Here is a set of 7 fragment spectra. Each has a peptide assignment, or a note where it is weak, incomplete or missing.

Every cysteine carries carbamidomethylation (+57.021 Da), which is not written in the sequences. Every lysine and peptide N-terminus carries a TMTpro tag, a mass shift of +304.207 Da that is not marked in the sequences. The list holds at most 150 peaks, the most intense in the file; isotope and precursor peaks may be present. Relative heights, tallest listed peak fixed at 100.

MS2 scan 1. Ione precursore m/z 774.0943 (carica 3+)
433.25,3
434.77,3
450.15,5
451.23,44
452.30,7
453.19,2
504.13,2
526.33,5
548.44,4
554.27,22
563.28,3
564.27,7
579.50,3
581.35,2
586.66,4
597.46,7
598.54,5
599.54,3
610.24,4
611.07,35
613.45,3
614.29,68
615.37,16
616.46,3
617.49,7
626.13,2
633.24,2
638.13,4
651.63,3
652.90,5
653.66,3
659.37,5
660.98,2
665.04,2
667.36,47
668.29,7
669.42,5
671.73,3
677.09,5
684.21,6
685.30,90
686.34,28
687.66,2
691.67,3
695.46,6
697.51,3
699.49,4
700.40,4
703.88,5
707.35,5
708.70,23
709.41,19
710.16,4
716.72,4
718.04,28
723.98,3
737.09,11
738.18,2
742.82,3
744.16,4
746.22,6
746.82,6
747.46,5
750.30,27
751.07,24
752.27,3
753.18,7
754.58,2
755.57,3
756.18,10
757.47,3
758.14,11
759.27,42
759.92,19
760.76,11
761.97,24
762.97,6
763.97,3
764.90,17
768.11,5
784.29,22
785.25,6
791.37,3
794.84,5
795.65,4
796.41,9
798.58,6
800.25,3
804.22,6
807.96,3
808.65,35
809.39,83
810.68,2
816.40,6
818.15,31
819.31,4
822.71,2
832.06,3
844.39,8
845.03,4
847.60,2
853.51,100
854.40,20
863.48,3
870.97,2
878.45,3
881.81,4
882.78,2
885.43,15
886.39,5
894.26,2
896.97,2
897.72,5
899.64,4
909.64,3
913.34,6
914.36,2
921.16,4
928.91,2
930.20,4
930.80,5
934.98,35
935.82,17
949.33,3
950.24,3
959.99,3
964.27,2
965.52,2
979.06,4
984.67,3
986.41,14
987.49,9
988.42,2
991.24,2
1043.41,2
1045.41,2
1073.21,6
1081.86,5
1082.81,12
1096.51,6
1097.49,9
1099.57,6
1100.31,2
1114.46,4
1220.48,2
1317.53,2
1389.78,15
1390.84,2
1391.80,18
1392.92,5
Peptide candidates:
1. CVFSDHGLLTTVAYK at M+1 - 99%
Modifications: only the fixed ones
Ions assigned: {"451.23": "y1 +K", "614.29": "y2 +Y", "685.30": "y3 +A", "784.29": "y4 +V", "885.43": "y5 +T", "986.41": "y6 +T", "1099.57": "y7 +L", "564.27": "b2 +CV", "913.34": "b5 +FSD", "554.27": "b7^2 +HG", "1220.48": "b8 +L", "611.07": "b8^2", "718.04": "b10^2 +LT", "818.15": "b12^2 +TV", "853.51": "b13^2 +A", "934.98": "b14^2 +Y", "1389.78": "y10-NH3", "708.70": "b10-H2O^2", "759.27": "b11-H2O^2", "844.39": "b13-H2O^2", "667.36": "b9^2 or y3-H2O", "452.30": "y1 iso1", "615.37": "y2 iso1", "686.34": "y3 iso1", "785.25": "y4 iso1", "886.39": "y5 iso1", "914.36": "b5 iso1", "987.49": "y6 iso1", "1390.84": "y10-NH3 iso1"}

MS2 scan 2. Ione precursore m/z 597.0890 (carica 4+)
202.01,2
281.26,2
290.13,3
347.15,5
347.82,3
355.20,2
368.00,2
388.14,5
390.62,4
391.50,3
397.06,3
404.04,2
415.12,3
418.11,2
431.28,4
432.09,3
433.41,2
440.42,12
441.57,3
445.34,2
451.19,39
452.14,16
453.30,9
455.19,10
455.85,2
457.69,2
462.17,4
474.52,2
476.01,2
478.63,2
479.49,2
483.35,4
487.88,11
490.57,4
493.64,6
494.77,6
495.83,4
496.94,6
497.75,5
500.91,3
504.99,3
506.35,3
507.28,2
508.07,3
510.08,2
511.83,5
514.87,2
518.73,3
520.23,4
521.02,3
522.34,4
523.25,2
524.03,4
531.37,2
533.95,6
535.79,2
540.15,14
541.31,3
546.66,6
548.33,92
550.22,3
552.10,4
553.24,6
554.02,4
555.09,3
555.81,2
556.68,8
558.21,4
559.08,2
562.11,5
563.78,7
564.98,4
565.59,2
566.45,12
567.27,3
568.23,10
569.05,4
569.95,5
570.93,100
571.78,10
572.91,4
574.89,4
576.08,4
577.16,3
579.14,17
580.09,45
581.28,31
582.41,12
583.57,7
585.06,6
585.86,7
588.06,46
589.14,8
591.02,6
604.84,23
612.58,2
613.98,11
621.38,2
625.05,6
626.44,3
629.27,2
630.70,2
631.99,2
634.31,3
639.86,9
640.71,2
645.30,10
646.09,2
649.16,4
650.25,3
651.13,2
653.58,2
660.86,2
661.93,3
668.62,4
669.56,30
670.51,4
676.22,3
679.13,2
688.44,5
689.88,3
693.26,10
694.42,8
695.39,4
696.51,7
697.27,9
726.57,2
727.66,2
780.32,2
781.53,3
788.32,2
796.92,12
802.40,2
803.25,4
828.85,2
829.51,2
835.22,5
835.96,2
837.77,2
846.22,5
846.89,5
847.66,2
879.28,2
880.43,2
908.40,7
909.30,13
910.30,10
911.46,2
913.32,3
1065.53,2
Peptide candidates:
1. GDLTSTLNSLSQAVNQK at M+1 - 98%
Modifications: only the fixed ones
Ions assigned: {"451.19": "y1 +K", "579.14": "y2 +Q", "693.26": "y3 +N", "639.86": "y9^2", "879.28": "b6", "796.92": "b13^2", "588.06": "b9-H2O^2 or y8-NH3^2", "697.27": "b11^2 or y10^2", "452.14": "y1 iso1"}

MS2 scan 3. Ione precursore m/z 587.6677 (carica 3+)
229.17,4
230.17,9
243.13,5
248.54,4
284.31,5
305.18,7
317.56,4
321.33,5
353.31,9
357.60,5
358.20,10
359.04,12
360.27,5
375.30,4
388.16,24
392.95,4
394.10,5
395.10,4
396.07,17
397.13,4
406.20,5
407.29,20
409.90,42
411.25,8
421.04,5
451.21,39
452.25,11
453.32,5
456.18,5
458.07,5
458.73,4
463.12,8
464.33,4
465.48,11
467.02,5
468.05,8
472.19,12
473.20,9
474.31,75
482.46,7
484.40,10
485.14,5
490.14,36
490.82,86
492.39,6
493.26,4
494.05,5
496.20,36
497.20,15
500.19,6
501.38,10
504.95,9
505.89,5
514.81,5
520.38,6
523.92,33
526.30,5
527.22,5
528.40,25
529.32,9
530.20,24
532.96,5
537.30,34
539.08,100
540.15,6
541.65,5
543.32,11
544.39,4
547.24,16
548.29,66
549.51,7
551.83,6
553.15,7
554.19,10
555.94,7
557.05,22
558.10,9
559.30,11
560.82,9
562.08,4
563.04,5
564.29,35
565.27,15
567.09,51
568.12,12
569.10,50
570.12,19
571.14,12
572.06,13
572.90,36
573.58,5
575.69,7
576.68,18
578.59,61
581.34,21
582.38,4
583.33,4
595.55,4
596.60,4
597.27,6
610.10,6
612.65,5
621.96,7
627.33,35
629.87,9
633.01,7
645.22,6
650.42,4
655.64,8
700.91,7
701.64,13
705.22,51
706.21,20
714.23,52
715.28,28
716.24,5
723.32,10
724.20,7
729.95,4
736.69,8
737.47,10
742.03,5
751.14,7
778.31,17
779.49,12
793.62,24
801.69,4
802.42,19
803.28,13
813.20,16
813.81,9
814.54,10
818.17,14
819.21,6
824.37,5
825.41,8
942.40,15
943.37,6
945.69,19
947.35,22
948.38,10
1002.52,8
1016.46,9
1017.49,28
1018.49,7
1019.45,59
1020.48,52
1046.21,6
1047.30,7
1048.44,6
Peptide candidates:
1. TMPALEVFAHALR at M+1 - 99%
Modifications: only the fixed ones
Ions assigned: {"359.04": "y3 +ALR", "496.20": "y4 +H", "567.09": "y5 +A", "714.23": "y6 +F", "357.60": "y6^2", "407.29": "y7^2 +V", "942.40": "y8 +E", "528.40": "y9^2 +L", "564.29": "y10^2 +A", "406.20": "b1 +T", "537.30": "b2 +M", "705.22": "b4 +PA", "947.35": "b6 +LE", "474.31": "b6^2", "523.92": "b7^2 +V", "736.69": "b11^2", "581.34": "parent-H2O^3", "497.20": "y4 iso1", "568.12": "y5 iso1", "706.21": "b4 iso1", "715.28": "y6 iso1", "943.37": "y8 iso1", "948.38": "b6 iso1"}

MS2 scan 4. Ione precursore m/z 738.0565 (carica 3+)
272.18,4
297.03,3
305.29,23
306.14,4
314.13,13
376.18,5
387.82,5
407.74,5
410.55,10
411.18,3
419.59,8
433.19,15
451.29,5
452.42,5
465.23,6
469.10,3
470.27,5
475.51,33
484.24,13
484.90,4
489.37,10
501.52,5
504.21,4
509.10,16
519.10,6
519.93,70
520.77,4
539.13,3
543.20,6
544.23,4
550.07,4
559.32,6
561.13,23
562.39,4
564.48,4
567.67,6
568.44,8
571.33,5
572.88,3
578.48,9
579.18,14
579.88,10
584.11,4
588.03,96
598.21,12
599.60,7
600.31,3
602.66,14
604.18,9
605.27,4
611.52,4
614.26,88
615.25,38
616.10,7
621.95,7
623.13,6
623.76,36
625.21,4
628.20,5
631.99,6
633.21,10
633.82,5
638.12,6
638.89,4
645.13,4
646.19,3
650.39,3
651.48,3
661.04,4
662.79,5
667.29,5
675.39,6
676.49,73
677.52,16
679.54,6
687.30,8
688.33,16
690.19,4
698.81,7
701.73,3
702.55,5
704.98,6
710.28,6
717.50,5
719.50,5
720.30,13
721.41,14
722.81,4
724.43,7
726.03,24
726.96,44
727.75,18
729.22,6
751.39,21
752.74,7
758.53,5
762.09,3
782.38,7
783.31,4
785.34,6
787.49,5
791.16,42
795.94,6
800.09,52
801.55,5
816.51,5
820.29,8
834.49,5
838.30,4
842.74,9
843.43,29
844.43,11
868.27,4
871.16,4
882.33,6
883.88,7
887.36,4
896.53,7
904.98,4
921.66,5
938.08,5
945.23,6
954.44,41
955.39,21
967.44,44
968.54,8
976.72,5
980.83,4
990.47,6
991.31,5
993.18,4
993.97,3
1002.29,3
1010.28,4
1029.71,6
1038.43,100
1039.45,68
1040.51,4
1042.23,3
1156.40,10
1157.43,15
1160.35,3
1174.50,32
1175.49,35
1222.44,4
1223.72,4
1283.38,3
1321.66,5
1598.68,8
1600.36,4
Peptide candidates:
1. ALDFSEAPSFTQP(ox)LVNR - 50%
2. other - 50%
Ions assigned: {"614.26": "y5", "843.43": "y7 +TQ", "990.47": "y8 +F", "1174.50": "y10 +PS", "588.03": "y10^2", "623.76": "y11^2 +A", "688.33": "y12^2 +E", "376.18": "b1 +A", "489.37": "b2 +L", "604.18": "b3 +D", "751.39": "b4 +F", "838.30": "b5 +S", "967.44": "b6 +E", "1038.43": "b7 +A", "519.93": "b7^2", "1598.68": "b12", "800.09": "b12^2", "820.29": "b5-H2O", "602.66": "b9-H2O^2", "676.49": "b10-H2O^2", "726.96": "b11-H2O^2", "791.16": "b12-H2O^2", "484.24": "y4-NH3 or b6^2", "579.18": "y10-NH3^2 or y10-H2O^2", "605.27": "b3 iso1", "615.25": "y5 iso1", "844.43": "y7 iso1", "968.54": "b6 iso1", "991.31": "y8 iso1", "1039.45": "b7 iso1"}

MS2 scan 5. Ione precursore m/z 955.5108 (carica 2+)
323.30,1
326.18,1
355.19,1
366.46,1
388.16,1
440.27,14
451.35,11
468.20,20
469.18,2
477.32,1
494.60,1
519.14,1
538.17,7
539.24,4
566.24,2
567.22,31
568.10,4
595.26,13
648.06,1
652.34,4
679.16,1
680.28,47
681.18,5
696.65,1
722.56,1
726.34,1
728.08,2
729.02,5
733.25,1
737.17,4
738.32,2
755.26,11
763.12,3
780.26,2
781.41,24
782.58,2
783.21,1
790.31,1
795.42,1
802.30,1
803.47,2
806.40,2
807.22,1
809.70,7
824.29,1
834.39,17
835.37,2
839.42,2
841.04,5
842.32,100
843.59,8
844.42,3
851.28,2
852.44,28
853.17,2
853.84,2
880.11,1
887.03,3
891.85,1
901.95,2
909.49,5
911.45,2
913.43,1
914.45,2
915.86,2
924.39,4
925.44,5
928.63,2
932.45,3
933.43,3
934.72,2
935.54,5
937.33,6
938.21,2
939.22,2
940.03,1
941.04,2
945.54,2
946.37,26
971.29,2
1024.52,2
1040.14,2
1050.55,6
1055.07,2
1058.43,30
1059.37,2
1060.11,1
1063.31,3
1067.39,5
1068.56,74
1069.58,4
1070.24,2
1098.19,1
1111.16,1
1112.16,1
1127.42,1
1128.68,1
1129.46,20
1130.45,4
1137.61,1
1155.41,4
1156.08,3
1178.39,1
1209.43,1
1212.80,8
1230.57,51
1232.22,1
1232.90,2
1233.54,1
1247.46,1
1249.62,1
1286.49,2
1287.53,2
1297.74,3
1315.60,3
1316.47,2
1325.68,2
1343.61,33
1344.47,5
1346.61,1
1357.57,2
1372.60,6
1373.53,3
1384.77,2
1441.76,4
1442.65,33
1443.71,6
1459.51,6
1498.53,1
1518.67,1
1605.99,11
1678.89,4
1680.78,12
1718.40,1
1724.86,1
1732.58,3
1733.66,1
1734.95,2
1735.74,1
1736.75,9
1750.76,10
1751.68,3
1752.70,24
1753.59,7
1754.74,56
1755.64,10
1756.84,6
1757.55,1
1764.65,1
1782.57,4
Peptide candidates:
1. YVITATN(deam)SCGSK - 99%
Modifications: deamidation on N7
Ions assigned: {"451.35": "y1 +K", "538.17": "y2 +S", "595.26": "y3 +G", "755.26": "y4 +C", "842.32": "y5 +S", "1058.43": "y7 +TN(deam)", "1129.46": "y8 +A", "1230.57": "y9 +T", "1343.61": "y10 +I", "1442.65": "y11 +V", "468.20": "b1 +Y", "567.22": "b2 +V", "680.28": "b3 +I", "781.41": "b4 +T", "852.44": "b5 +A", "1068.56": "b7 +TN(deam)", "1155.41": "b8 +S", "1315.60": "b9 +C", "1372.60": "b10 +G", "1459.51": "b11 +S", "834.39": "b5-H2O", "935.54": "b6-H2O", "1050.55": "b7-H2O", "1441.76": "b11-H2O", "440.27": "a1", "652.34": "a3", "946.37": "parent-H2O^2", "469.18": "b1 iso1", "568.10": "b2 iso1", "681.18": "b3 iso1", "782.58": "b4 iso1", "835.37": "b5-H2O iso1", "1059.37": "y7 iso1", "1069.58": "b7 iso1", "1130.45": "y8 iso1", "1316.47": "b9 iso1", "1344.47": "y10 iso1", "1373.53": "b10 iso1", "1443.71": "y11 iso1"}

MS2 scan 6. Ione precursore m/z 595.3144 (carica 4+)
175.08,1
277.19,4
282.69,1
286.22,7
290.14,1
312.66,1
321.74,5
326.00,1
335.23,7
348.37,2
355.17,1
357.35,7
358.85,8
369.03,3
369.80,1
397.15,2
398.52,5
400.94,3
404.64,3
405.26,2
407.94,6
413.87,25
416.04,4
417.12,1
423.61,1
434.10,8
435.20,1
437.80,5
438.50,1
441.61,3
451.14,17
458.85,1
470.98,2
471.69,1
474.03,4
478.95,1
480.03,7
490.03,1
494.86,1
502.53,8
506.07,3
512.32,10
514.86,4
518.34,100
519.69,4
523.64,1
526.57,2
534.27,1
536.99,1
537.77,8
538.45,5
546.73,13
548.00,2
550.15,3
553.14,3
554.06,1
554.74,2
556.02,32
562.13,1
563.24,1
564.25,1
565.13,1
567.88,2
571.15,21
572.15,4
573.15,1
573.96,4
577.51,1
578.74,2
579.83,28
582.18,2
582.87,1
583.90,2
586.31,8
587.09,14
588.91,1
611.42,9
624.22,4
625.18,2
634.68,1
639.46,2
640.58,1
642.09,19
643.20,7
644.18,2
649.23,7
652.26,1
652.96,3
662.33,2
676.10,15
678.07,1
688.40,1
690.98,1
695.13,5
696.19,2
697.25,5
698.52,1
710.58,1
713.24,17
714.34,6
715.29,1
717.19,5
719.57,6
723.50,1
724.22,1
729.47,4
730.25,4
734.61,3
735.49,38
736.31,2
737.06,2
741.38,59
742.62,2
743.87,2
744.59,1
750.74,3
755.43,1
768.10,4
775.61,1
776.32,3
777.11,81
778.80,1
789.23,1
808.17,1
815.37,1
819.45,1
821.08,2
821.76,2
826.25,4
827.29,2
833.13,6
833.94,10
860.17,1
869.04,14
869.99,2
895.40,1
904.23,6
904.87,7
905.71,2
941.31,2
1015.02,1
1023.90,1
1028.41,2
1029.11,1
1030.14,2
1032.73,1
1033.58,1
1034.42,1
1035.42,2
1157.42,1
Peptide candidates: no reliable match

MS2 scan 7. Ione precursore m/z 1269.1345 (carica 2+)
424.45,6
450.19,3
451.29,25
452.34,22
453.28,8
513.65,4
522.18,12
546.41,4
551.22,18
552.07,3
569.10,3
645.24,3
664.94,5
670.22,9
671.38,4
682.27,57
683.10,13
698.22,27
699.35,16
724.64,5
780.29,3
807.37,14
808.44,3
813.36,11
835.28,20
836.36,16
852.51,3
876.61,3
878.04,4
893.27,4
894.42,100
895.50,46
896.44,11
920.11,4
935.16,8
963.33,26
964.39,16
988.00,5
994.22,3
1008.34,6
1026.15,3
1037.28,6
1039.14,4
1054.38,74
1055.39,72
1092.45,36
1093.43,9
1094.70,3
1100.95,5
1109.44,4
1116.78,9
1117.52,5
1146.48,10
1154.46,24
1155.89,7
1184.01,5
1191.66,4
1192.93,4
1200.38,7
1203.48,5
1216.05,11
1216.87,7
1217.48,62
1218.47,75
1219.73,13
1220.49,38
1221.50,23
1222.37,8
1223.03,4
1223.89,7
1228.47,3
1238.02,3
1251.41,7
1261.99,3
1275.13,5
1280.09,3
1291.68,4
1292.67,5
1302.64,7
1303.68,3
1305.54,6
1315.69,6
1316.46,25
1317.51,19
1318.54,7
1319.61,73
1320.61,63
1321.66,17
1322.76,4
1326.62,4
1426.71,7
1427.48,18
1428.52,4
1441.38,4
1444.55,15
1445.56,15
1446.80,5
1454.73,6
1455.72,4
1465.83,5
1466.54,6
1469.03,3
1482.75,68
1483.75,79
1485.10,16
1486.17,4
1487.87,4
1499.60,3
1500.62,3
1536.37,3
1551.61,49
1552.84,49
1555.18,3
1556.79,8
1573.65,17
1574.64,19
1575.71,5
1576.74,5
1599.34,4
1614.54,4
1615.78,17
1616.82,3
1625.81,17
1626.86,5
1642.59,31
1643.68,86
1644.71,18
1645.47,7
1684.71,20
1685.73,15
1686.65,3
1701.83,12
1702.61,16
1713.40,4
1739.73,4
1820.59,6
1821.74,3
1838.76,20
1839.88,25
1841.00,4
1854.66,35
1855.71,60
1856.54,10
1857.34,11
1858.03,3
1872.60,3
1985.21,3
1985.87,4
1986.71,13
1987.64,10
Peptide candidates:
1. FVFHQEQVYCPDCAK at M+1 - 98%
Modifications: only the fixed ones
Ions assigned: {"451.29": "y1 +K", "522.18": "y2 +A", "682.27": "y3 +C", "894.42": "y5 +PD", "1054.38": "y6 +C", "1217.48": "y7 +Y", "1316.46": "y8 +V", "1444.55": "y9 +Q", "1573.65": "y10 +E", "1701.83": "y11 +Q", "1838.76": "y12 +H", "1985.87": "y13 +F", "551.22": "b2 +FV", "698.22": "b3 +F", "835.28": "b4 +H", "963.33": "b5 +Q", "1092.45": "b6 +E", "1220.49": "b7 +Q", "1319.61": "b8 +V", "1482.75": "b9 +Y", "1642.59": "b10 +C", "1739.73": "b11 +P", "1854.66": "b12 +D", "780.29": "y4-NH3", "1037.28": "y6-NH3", "1200.38": "y7-NH3", "1426.71": "y9-H2O", "1427.48": "y9-NH3", "1684.71": "y11-NH3", "1203.48": "b7-NH3", "1302.64": "b8-NH3", "1625.81": "b10-NH3", "670.22": "a3", "807.37": "a4", "552.07": "b2 iso1", "683.10": "y3 iso1", "699.35": "b3 iso1", "895.50": "y5 iso1", "964.39": "b5 iso1", "1093.43": "b6 iso1", "1221.50": "b7 iso1", "1303.68": "b8-NH3 iso1", "1317.51": "y8 iso1", "1320.61": "b8 iso1", "1428.52": "y9-NH3 iso1", "1445.56": "y9 iso1", "1483.75": "b9 iso1", "1574.64": "y10 iso1", "1626.86": "b10-NH3 iso1", "1685.73": "y11-NH3 iso1", "1839.88": "y12 iso1"}

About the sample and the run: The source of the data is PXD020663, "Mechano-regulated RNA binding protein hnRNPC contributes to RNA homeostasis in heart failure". Origin (species): Homo sapiens. Digestion enzyme: trypsin. Instrument and fragmentation method: Orbitrap Fusion Lumos, CID. MS2 resolution: low (0.5 m/z tolerance).